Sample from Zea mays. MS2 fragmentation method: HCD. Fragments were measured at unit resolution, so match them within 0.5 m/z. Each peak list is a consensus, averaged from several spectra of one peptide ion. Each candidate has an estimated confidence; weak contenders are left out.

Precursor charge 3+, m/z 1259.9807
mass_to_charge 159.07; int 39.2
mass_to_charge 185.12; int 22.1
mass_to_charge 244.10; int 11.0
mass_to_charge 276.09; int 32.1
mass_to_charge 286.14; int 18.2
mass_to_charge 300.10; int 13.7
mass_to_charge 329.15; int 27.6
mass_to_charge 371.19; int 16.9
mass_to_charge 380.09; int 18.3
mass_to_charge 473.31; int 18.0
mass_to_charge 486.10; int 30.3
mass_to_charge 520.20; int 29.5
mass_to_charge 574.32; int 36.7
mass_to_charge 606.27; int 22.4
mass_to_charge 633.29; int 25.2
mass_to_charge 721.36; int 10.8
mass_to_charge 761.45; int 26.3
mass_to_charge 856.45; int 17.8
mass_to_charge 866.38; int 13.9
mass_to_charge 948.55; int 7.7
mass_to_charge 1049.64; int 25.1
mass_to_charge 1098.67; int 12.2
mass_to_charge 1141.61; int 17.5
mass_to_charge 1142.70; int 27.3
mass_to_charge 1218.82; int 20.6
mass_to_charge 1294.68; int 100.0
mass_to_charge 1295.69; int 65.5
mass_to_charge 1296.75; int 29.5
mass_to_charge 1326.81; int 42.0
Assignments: 574.32 -> y5 | 1294.68 -> y13 | 1049.64 -> y29+++ | 1098.67 -> y30+++ +F | 185.12 -> b2 +AL | 300.10 -> b3 +D | 633.29 -> b6 +DAF | 761.45 -> b7 +K | 1141.61 -> b11 | 866.38 -> b16++ | 329.15 -> y3-H2O | 486.10 -> b5 or b9++ | 159.07 -> imm W | 1295.69 -> y13 iso1
Sequences that fit:
* ALDDAFKPLGISDWNSIFWVAHPGGPAILDQVEAK - 90%
Modified residues: none
Elemental formula: C176H261N43O50
Theoretical neutral mass: 3776.9202 Da
Explained intensity: 59%
From protein: Chalcone synthase C2 (C2, P24825)
Protein positions: 286-320